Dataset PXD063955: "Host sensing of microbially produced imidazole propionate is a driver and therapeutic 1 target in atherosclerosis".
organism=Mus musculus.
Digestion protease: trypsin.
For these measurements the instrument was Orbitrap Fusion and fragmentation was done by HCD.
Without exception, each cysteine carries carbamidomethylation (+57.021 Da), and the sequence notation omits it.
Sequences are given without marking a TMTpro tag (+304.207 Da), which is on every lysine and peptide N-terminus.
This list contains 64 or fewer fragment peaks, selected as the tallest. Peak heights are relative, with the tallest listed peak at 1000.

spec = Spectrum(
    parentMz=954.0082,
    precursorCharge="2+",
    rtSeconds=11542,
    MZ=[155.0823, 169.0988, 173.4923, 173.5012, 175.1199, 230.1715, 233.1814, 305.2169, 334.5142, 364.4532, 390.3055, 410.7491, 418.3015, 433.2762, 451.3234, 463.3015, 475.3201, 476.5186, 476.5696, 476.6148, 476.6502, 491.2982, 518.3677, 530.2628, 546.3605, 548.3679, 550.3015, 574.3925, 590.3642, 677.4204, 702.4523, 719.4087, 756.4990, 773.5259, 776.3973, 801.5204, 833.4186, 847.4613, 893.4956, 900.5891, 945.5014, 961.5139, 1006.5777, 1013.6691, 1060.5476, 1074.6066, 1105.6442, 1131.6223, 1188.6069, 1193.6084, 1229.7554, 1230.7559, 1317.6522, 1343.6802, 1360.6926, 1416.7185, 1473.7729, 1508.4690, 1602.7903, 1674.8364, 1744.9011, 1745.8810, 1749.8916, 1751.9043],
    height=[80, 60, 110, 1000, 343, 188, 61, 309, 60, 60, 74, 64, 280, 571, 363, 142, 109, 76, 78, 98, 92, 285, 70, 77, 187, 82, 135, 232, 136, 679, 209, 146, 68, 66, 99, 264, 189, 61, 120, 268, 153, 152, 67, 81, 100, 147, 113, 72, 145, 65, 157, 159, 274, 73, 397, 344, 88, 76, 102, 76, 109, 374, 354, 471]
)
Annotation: 175.12 y_1+, 550.30 y_4+, 776.40 y_6+, 833.42 y_7+, 1060.55 y_9+, 1188.61 y_10+, 1317.65 y_11+, 1416.72 y_12+, 491.30 b_1+, 590.36 b_2+, 719.41 b_3+, 847.46 b_4+, 961.51 b_5+, 1131.62 b_7+, 463.30 a_1+, 945.50 precursor-NH3++, 305.22 intact tag
Peptide call: WVEQNLGPEFVER
Conf.: strong
Backbone bonds with an ion: 9 of 12
Protein: 5'(3')-deoxyribonucleotidase, cytosolic type (Nt5c, Q9JM14)
Organism: Mus musculus
Probably co-isolated: LGVQVVITDPEK (2+, m/z 953.58): 451.32 y_1+, 475.32 b_2+, 574.39 b_3+, 677.42 y_3+, 702.45 b_4+, 801.52 b_5+, 893.50 y_5+, 900.59 b_6+, 1006.58 y_6+, 1013.67 b_7+, 1105.64 y_7+, 1229.76 b_9+